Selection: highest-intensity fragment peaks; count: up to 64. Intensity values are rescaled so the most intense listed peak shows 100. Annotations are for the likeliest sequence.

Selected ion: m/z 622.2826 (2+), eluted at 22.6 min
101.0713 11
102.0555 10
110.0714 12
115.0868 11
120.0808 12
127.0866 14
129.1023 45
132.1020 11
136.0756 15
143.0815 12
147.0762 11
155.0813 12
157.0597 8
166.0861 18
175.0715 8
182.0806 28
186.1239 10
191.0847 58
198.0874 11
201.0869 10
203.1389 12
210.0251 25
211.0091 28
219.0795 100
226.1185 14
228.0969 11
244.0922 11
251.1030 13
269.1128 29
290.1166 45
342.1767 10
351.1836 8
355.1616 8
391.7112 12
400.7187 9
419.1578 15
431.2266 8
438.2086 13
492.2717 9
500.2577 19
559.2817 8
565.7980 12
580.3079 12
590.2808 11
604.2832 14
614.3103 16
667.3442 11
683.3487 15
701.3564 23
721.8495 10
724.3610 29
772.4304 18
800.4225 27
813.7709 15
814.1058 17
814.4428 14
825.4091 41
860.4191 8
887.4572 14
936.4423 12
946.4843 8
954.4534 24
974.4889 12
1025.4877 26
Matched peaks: 166.0861 y1 +F; 580.3079 y6; 667.3442 y7 +S; 724.3610 y8 +G; 825.4091 y9 +T; 954.4534 y10 +E; 1025.4877 y11 +A; 219.0795 b2 +M[Oxidation]A; 290.1166 b3 +A; 419.1578 b4 +E; 936.4423 y10-18; 155.0813 b2-64; 226.1185 b3-64; 355.1616 b4-64; 191.0847 a2; 590.2808 precursor-64^2+; 102.0555 E immonium; 120.0808 F immonium
Candidates:
#1 M[Oxidation]AAETGSGKTGAF, 0.99
Mods: oxidation on M1
Elemental formula: C51H82N14O20S
Calculated mass: 1242.5551 Da
Intensity explained: 41%
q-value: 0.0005
Organism: Homo sapiens
Measured neutral mass: 1242.551 Da
Order not fixed by the main ion series: M1-A2, G8-A12

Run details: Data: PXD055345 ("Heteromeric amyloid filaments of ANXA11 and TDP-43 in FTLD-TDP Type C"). The sample analysed here came from Homo sapiens. Cleaved with chymotrypsin. Spectra were acquired by HCD fragmentation; the instrument was Q Exactive Plus.